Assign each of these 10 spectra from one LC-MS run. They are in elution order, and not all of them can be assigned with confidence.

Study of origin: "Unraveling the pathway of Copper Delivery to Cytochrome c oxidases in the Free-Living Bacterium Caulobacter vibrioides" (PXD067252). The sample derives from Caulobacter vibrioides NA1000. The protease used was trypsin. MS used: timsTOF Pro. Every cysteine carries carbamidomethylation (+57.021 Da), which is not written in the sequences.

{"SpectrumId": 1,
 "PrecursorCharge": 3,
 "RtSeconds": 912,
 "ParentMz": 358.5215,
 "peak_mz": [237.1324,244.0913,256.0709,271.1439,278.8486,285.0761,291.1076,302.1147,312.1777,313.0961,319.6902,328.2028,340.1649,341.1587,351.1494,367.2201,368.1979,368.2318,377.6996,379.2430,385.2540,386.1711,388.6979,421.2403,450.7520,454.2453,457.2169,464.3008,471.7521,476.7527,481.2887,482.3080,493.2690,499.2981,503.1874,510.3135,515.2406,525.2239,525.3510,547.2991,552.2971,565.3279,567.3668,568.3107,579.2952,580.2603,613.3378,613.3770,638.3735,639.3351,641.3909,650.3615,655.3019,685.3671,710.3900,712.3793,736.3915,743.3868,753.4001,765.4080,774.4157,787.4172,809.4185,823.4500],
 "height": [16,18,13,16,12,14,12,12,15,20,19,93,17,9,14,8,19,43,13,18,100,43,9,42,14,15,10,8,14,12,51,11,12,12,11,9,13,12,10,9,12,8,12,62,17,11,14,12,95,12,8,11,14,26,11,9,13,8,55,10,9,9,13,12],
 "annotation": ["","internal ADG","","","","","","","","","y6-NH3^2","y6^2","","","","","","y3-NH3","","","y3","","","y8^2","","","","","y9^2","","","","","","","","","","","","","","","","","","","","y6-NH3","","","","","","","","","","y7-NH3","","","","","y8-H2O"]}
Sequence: MTADGGRPLR
Certainty: fairly confident

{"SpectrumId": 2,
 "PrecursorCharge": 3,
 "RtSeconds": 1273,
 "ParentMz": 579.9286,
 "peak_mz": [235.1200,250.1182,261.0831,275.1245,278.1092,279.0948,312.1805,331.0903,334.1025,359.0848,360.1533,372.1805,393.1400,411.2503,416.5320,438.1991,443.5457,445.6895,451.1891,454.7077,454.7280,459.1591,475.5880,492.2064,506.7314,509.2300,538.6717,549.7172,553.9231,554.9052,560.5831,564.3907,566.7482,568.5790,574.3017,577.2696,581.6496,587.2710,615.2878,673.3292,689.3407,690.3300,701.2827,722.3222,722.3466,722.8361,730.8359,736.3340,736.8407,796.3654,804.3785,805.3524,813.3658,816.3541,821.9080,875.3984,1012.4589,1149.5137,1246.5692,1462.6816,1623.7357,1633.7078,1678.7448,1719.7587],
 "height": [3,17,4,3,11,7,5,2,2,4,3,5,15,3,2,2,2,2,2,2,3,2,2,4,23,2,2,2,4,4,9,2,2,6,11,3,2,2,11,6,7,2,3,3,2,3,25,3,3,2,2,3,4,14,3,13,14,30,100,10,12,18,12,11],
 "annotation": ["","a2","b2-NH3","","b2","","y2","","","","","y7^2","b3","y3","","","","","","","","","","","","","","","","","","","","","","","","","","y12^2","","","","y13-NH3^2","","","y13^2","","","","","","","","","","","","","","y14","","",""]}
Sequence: NYDIM[Oxidation]NDLMSGGVHR
Certainty: leaning
Lower-ranked matches: NYDIMNDLM[Oxidation]SGGVHR - doubtful
The peaks do not settle the modification site.

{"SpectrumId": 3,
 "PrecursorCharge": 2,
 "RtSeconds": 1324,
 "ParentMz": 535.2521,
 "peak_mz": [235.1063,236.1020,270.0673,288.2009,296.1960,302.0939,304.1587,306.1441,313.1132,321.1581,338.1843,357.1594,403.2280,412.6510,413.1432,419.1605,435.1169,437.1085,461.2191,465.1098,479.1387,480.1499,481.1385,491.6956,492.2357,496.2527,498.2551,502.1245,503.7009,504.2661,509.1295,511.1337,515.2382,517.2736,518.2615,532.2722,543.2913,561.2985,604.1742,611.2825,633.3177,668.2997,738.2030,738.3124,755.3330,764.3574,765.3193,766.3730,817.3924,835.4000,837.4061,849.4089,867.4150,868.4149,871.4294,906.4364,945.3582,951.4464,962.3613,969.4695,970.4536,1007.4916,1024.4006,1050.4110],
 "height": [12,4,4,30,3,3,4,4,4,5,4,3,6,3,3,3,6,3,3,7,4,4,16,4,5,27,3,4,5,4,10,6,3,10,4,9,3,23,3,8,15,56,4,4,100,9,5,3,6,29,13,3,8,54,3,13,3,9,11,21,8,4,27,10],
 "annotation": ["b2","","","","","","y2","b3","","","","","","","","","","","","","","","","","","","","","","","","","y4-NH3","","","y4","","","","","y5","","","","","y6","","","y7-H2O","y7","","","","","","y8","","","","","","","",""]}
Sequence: YAAMTVEER
Certainty: confident
Apparently also in the isolation window: VTLSGDASYR, charge 2, m/z 534.77; its peaks: 496.2527 = y4 | 668.2997 = y6 | 755.3330 = y7 | 868.4149 = y8

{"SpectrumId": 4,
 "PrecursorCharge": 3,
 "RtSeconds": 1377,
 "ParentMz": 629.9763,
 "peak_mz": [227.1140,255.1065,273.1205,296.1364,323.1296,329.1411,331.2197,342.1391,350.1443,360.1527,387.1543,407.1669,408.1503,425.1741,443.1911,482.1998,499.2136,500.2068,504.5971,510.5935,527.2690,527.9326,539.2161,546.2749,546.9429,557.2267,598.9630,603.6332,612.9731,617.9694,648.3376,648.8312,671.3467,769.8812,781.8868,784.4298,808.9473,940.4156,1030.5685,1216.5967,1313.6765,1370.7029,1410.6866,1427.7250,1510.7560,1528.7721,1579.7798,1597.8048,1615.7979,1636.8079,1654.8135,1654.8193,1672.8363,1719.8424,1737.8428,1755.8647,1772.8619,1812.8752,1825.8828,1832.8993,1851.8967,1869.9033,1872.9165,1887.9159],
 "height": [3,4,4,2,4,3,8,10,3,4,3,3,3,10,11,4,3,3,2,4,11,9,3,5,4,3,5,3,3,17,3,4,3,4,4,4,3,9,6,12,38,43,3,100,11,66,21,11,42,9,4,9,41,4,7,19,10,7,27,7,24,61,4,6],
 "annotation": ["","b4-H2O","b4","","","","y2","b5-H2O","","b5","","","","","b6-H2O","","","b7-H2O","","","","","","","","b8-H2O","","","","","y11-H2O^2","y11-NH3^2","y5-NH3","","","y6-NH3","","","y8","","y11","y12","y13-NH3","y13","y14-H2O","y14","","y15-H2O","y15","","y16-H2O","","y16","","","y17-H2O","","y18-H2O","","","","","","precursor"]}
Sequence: GGTGSTGGPGETQIEIDRR
Certainty: fairly confident

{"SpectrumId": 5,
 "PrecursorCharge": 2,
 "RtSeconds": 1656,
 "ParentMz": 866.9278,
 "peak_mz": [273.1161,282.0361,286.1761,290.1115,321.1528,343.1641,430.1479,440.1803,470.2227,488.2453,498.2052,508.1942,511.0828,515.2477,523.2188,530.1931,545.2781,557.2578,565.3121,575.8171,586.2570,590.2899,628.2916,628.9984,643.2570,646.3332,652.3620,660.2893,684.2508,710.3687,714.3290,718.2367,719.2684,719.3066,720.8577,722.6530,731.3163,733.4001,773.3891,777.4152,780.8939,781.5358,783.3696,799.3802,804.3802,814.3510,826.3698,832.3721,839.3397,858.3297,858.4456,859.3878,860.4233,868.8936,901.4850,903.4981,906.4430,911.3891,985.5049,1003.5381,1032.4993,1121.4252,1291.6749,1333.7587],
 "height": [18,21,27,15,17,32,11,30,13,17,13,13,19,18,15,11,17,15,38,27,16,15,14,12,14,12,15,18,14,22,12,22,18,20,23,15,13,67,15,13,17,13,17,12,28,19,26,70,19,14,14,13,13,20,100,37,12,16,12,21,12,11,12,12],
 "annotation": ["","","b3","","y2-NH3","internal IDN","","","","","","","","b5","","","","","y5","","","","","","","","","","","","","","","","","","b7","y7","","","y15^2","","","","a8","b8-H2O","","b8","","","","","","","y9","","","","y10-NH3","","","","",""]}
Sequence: TAIDNSETPAPAGAVYR
Certainty: fairly confident

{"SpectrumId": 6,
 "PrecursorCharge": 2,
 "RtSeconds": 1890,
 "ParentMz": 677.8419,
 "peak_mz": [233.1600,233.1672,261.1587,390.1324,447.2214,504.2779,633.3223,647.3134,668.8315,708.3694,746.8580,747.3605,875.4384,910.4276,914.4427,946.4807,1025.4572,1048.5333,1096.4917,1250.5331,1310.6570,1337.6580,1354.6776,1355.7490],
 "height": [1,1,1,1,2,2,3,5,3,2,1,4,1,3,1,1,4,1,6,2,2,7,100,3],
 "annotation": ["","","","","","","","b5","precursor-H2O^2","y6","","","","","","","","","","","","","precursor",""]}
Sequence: RVEFDTMITSR
Certainty: tentative
Apparently also in the isolation window: FIADYNEISER, charge 2, m/z 678.82; its peaks: 261.1587 = b2 | 447.2214 = b4 | 504.2779 = y4 | 633.3223 = y5 | 747.3605 = y6 | 910.4276 = y7 | 1025.4572 = y8 | 1096.4917 = y9

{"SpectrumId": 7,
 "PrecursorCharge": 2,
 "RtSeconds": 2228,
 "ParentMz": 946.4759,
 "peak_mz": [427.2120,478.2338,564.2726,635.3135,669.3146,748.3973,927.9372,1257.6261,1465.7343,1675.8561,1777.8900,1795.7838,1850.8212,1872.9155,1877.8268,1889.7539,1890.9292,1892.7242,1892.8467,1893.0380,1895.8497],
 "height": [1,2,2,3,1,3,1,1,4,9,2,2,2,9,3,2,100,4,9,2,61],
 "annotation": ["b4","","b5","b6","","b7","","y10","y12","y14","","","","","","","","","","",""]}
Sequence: DTPIHAIQIDDSQPWR
Certainty: fairly confident

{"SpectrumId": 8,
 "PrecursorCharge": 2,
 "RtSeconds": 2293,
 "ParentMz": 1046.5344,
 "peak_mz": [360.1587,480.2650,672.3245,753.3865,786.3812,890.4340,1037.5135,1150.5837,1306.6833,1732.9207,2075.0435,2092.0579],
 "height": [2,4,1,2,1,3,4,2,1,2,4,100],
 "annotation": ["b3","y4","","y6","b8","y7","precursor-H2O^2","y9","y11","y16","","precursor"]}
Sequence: LMDLAAGNGVFLHCLPAHR
Certainty: fairly confident

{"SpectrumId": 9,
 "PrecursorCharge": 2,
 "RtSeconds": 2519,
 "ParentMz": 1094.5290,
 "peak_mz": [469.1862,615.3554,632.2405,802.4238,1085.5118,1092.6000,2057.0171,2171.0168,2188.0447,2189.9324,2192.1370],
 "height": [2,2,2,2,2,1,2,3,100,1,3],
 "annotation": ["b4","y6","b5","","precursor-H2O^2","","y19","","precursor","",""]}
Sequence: MHAEYGQVTQEIADALNAAR
Certainty: tentative

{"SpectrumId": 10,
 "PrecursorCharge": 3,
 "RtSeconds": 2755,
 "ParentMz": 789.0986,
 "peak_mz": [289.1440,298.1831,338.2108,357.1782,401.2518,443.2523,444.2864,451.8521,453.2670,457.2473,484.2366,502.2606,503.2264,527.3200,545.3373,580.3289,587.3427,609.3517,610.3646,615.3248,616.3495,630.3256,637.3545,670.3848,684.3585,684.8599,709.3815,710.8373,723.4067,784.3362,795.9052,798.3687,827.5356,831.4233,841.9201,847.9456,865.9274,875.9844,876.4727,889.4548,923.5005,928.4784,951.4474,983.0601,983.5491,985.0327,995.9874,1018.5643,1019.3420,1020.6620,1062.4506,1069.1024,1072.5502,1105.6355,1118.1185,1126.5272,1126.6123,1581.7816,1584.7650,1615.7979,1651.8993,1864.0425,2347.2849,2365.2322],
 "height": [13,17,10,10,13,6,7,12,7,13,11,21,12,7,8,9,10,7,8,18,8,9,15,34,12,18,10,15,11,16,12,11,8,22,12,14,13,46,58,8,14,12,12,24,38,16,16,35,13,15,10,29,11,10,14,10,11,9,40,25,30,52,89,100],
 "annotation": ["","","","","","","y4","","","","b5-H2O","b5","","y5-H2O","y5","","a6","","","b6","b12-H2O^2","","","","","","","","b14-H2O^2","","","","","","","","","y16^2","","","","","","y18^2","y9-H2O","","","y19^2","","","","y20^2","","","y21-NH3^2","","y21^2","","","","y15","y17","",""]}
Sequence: LDTATIVTALLHDVIEDTPVTK
Certainty: fairly confident